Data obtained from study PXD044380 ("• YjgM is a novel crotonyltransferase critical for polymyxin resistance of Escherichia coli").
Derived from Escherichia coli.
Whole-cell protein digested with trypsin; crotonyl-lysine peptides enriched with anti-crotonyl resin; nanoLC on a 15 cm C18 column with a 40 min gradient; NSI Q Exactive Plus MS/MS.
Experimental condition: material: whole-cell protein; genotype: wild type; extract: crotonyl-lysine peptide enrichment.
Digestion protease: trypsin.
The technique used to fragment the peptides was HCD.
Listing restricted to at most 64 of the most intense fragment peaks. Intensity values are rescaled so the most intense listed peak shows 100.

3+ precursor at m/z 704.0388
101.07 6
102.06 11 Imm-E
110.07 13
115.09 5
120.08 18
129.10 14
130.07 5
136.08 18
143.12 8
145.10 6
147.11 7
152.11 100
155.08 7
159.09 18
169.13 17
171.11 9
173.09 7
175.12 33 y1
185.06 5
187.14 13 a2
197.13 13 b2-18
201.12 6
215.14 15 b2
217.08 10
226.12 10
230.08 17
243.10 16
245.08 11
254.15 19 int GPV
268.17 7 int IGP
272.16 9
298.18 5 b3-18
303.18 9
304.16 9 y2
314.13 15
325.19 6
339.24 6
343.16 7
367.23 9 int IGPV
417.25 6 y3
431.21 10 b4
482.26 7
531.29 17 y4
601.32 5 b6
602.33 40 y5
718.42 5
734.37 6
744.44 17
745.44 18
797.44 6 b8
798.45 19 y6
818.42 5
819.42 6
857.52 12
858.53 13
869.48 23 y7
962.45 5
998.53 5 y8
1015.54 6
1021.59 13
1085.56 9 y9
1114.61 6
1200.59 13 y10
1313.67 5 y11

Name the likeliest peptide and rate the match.
LTTDIGPVIDSEAK(+68.03)ANIER 99%

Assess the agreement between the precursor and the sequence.
Calc. m/z 704.0391, error -0.4 ppm.

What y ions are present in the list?
y1, y2, y3, y4, y5, y6, y7, y8, y9, y10 and y11.

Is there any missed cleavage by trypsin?
Zero.

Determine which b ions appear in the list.
b2, b4, b6 and b8.